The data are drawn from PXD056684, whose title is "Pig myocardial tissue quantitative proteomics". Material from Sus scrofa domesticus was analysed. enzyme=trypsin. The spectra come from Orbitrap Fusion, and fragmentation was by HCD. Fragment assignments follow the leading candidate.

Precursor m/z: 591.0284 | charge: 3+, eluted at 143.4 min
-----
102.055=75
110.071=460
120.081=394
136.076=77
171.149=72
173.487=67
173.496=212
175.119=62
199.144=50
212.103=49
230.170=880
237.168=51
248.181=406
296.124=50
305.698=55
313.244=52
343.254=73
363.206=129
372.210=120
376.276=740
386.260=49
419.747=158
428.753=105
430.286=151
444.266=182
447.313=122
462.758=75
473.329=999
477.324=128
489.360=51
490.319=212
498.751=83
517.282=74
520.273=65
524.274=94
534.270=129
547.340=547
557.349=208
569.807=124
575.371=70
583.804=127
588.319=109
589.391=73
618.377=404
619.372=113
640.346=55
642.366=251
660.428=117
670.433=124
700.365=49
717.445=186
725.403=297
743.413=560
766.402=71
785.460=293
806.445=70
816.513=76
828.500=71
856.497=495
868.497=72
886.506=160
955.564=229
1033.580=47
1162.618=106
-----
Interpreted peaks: {"376.276": "y1", "490.319": "y2", "547.340": "y3", "618.377": "y4", "717.445": "y5", "816.513": "y6", "430.286": "b1", "642.366": "b3", "743.413": "b4", "372.210": "b4++", "856.497": "b5", "428.753": "b5++", "955.564": "b6", "725.403": "b4-H2O", "363.206": "b4-H2O++", "419.747": "b5-H2O++", "828.500": "a5", "230.170": "tag ion"}
Best match: [+229.1629]-K[+72.0211]PDTIVVVAGNK[+229.1629]
ID confidence: 75%
Next best: something else, 25%
Neutral mass: 1770.063 Da